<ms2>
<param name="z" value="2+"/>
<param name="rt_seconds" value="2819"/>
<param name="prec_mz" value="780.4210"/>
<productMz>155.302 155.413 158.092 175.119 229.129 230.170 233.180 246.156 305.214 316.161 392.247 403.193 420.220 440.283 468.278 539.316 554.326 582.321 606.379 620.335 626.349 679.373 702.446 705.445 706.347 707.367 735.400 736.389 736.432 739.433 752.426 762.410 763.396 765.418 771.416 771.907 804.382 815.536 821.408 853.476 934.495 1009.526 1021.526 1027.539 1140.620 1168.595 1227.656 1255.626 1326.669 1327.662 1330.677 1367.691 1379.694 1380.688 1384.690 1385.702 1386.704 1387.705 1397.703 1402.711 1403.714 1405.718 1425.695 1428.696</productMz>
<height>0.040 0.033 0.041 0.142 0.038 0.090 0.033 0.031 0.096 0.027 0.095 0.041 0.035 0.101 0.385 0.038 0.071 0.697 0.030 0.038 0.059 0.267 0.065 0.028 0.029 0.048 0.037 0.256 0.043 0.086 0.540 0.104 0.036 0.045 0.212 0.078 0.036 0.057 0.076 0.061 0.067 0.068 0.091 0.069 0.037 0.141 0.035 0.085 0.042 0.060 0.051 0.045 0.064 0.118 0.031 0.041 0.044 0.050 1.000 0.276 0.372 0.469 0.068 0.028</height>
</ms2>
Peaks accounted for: y1 +R = 175.119; y2 +A = 246.156; y4 +SS = 420.220; y6 +SI = 620.335; y7 +S = 707.367; y8 +N = 821.408; y9 +L = 934.495; y10 +S = 1021.526; y11 +F = 1168.595; b1 +[+304.2071]-S = 392.247; b2 +F = 539.316; b3 +S = 626.349; b4 +L = 739.433; b5 +N = 853.476; b7 +SS = 1027.539; b8 +I = 1140.620; b9 +S = 1227.656; y1-NH3 = 158.092; y2-NH3 = 229.129; y3-NH3 = 316.161; y4-NH3 = 403.193; y8-NH3 = 804.382; b7-H2O = 1009.526; precursor-H2O^2 = 771.416; precursor-NH3^2 = 771.907; intact tag = 305.214
Peptide candidates:
1) [+304.2071]-SFSLNSSISSAR: 99%
Modified residues: a TMTpro tag on the N-terminus
Molecular formula: C60[13C]7H111N17[15N]2O23
Bond coverage: 11 of 11
Observed mass: 1558.827 Da
Cleavage: one end was not made by the enzyme
Order not shown by the fragments: none

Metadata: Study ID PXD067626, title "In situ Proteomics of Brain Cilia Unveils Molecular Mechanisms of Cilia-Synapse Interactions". The sample derives from Mus musculus. The sample: extract: streptavidin-enriched biotinylated proteins; fraction: fraction 10. Protease: trypsin. Fragmentation = HCD.